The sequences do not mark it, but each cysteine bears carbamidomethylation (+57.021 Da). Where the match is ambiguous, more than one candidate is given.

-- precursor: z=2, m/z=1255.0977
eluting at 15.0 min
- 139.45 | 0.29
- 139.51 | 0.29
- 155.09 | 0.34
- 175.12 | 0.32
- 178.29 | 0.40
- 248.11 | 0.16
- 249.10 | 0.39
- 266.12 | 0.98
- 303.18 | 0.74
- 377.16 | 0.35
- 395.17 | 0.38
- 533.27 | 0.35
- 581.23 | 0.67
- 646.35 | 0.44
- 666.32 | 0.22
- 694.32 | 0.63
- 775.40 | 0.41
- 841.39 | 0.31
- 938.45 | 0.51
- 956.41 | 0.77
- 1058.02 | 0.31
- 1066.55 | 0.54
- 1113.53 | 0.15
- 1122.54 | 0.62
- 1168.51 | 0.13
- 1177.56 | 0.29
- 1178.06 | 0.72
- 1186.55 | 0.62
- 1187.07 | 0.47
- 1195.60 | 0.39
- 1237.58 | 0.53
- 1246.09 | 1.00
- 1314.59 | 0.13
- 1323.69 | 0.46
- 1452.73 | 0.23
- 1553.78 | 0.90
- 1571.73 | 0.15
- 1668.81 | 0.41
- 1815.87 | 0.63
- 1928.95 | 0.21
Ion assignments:
175.12: y1 +R
303.18: y2 +Q
533.27: y4 +TE
646.35: y5 +I
775.40: y6 +E
938.45: y7 +Y
1066.55: y8 +K
1195.60: y9 +E
1323.69: y10 +K
1452.73: y11 +E
1553.78: y12 +T
1668.81: y13 +D
1815.87: y14 +F
1928.95: y15 +I
1058.02: y17^2 +GE
1122.54: y18^2 +E
266.12: b2 +HQ
395.17: b3 +E
581.23: b5 +GE
694.32: b6 +I
841.39: b7 +F
956.41: b8 +D
1314.59: b11 +TEK
1571.73: b13 +EK
1113.53: y18-18^2
1177.56: y19-18^2
1178.06: y19-17^2
248.11: b2-18
249.10: b2-17
377.16: b3-18
666.32: a6
1246.09: precursor-18^2
Interpretation: HQEGEIFDTEKEKYEITEQR
Assignment confidence: 99%
PTMs: none
Elemental formula: C108H165N29O40
Theoretical neutral mass: 2508.1769 Da
Precursor mass error: +1.6 ppm
Share of listed intensity explained: 83%
Source protein: Large ribosomal subunit protein eL6 (Rpl6, P47911)
Residues: 235-254
Species: Mus musculus
Residues whose order the peaks leave open: H1-Q2, G4-E5, T17-E18

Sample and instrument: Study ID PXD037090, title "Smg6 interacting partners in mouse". Material from Mus musculus was analysed. Conditions of this sample: material: chromatoid body from testis; genotype: Smg6 germ-cell conditional knockout (Ngn3-Cre); extract: DDX4 immunoprecipitation (chromatoid body isolation). Protease used: trypsin. Spectra were recorded on LTQ Orbitrap Elite using HCD fragmentation.